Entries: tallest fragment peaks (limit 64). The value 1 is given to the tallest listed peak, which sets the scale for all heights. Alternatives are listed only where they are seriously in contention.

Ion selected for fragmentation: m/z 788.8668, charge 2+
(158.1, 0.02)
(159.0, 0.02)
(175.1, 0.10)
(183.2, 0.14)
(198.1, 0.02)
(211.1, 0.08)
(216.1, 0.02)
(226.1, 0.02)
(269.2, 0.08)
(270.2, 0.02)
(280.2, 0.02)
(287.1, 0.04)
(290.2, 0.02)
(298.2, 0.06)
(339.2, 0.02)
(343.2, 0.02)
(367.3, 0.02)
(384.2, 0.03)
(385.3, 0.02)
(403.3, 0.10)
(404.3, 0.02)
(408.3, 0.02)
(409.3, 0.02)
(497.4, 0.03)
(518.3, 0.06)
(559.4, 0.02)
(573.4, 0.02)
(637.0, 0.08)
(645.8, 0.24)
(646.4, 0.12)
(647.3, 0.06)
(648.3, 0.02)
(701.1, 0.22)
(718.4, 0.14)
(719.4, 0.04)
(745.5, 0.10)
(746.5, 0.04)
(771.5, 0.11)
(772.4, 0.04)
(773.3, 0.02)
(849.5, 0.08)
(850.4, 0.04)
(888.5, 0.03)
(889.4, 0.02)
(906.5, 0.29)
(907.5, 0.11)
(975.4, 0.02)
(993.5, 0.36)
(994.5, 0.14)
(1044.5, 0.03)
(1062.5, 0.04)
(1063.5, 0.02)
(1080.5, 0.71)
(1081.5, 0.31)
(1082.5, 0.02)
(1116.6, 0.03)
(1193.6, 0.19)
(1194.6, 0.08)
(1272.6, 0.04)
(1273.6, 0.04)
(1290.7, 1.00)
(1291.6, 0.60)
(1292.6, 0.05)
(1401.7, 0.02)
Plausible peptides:
- ASQPLSSGMAEDIDR (99%)
Theoretical neutral mass: 1575.7199 Da
Matched intensity: 82%
Backbone bonds with an ion: 12 of 14
Order taken from the database: A1-Q3
Fragment assignments:
(158.1, 0.02) (none)
(159.0, 0.02) (none)
(175.1, 0.10) (y1)
(183.2, 0.14) (none)
(198.1, 0.02) (none)
(211.1, 0.08) (none)
(216.1, 0.02) (none)
(226.1, 0.02) (none)
(269.2, 0.08) (b3-H2O)
(270.2, 0.02) (none)
(280.2, 0.02) (none)
(287.1, 0.04) (b3)
(290.2, 0.02) (y2)
(298.2, 0.06) (none)
(339.2, 0.02) (none)
(343.2, 0.02) (none)
(367.3, 0.02) (b4-NH3)
(384.2, 0.03) (b4)
(385.3, 0.02) (none)
(403.3, 0.10) (y3)
(404.3, 0.02) (y3 iso1)
(408.3, 0.02) (none)
(409.3, 0.02) (none)
(497.4, 0.03) (b5)
(518.3, 0.06) (y4)
(559.4, 0.02) (none)
(573.4, 0.02) (none)
(637.0, 0.08) (y12-H2O++)
(645.8, 0.24) (y12++)
(646.4, 0.12) (none)
(647.3, 0.06) (y5)
(648.3, 0.02) (y5 iso1)
(701.1, 0.22) (y13-H2O++)
(718.4, 0.14) (y6)
(719.4, 0.04) (y6 iso1)
(745.5, 0.10) (none)
(746.5, 0.04) (none)
(771.5, 0.11) (none)
(772.4, 0.04) (none)
(773.3, 0.02) (none)
(849.5, 0.08) (y7)
(850.4, 0.04) (y7 iso1)
(888.5, 0.03) (y8-H2O)
(889.4, 0.02) (none)
(906.5, 0.29) (y8)
(907.5, 0.11) (y8 iso1)
(975.4, 0.02) (y9-H2O)
(993.5, 0.36) (y9)
(994.5, 0.14) (y9 iso1)
(1044.5, 0.03) (none)
(1062.5, 0.04) (y10-H2O)
(1063.5, 0.02) (none)
(1080.5, 0.71) (y10)
(1081.5, 0.31) (y10 iso1)
(1082.5, 0.02) (none)
(1116.6, 0.03) (none)
(1193.6, 0.19) (y11)
(1194.6, 0.08) (y11 iso1)
(1272.6, 0.04) (y12-H2O)
(1273.6, 0.04) (none)
(1290.7, 1.00) (y12)
(1291.6, 0.60) (y12 iso1)
(1292.6, 0.05) (none)
(1401.7, 0.02) (y13-NH3)

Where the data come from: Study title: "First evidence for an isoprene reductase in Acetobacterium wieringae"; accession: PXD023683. Proteins were proteolysed with trypsin. The peptide ions were fragmented by HCD; the mass spectrometer was Orbitrap Fusion Lumos. MS2 resolution: low (0.5 m/z tolerance).